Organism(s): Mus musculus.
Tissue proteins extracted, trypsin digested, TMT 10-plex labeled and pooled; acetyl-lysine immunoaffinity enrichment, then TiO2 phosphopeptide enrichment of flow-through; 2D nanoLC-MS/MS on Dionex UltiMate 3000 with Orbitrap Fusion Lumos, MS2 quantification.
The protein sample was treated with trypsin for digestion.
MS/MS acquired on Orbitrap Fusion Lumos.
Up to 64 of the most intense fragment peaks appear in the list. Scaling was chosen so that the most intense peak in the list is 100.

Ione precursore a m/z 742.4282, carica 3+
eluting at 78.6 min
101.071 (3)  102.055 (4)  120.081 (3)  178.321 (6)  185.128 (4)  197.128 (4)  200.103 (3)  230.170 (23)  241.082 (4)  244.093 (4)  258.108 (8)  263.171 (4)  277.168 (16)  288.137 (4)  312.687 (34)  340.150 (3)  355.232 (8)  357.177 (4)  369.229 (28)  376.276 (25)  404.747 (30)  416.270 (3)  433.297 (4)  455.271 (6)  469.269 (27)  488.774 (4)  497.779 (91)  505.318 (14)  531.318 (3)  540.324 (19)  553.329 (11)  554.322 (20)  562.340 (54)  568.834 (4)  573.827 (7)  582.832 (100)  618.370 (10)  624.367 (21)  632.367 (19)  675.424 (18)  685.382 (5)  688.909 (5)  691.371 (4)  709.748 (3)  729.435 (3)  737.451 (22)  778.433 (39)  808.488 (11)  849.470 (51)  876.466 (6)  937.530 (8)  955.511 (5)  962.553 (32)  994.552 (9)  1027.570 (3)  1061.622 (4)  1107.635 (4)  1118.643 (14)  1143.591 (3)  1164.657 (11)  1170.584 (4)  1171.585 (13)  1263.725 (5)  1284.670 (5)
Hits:
1) [TMT6plex]-VSHALAEGLGVIACIGEK[TMT6plex]	very strong, 99%
Calculated mass: 2224.2655 Da
Explained intensity: 85%
Protein match: Triosephosphate isomerase (Tpi1, P17751)
Residues: 114-131
Species: Mus musculus
Neutral mass: 2224.263 Da
Order not shown by the fragments: V1-S2
Annotated peaks:
376.28: y1
505.32: y2
562.34: y3
675.42: y4
778.43: y5
849.47: y6
962.55: y7
1061.62: y8
531.32: y8²⁺
1118.64: y9
416.27: b2
553.33: b3
277.17: b3²⁺
624.37: b4
312.69: b4²⁺
737.45: b5
369.23: b5²⁺
808.49: b6
404.75: b6²⁺
937.53: b7
469.27: b7²⁺
994.55: b8
497.78: b8²⁺
1107.64: b9
554.32: b9²⁺
1164.66: b10
582.83: b10²⁺
1263.73: b11
632.37: b11²⁺
688.91: b12²⁺
488.77: b8-H2O²⁺
573.83: b10-H2O²⁺
185.13: int AL
258.11: int AEG
288.14: int IAC
357.18: int EGLG
102.06: E immonium
230.17: tag ion